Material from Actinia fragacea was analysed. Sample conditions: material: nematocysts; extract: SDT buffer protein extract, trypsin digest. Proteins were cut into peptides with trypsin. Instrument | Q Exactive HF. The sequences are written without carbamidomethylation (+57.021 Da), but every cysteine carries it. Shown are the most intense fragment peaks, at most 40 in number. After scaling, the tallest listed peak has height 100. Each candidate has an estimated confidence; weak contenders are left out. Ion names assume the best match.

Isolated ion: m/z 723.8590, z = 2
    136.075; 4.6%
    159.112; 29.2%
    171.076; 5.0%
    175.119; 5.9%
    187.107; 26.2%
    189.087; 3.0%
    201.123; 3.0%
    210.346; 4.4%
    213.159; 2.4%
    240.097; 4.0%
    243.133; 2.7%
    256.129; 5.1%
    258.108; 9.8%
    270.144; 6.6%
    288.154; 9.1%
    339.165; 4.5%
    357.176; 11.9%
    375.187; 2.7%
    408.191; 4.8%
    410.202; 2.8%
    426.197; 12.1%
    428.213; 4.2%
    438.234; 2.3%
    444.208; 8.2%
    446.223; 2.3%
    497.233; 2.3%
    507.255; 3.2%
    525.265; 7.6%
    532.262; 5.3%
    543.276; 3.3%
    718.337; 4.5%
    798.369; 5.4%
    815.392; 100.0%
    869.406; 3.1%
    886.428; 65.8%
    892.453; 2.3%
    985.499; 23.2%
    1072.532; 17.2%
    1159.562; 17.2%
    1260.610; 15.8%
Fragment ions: 175.119 (y1 +R) | 532.262 (y4 +GNW) | 718.337 (y5 +W) | 815.392 (y6 +P) | 886.428 (y7 +A) | 985.499 (y8 +V) | 1072.532 (y9 +S) | 1159.562 (y10 +S) | 1260.610 (y11 +T) | 187.107 (b2 +SV) | 288.154 (b3 +T) | 375.187 (b4 +S) | 798.369 (y6-NH3) | 869.406 (y7-NH3) | 270.144 (b3-H2O) | 357.176 (b4-H2O) | 444.208 (b5-H2O) | 543.276 (b6-H2O) | 159.112 (a2) | 171.076 (internal TS-H2O) | 189.087 (internal TS) | 201.123 (internal VT)
Suggested sequence: SVTSSVAPWGNWR, 99%
PTMs: none
Chemical formula: C65H95N19O19
Precursor error: -1.2 ppm
Matched intensity: 82%
Backbone bonds with an ion: 9 of 12
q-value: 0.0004
Protein: Vitelline membrane outer layer protein 1 homolog (LOC116292777, A0A6P8HLZ2)
Specificity: one end was not made by the enzyme
Residues whose order the peaks leave open: S1-V2, G10-W12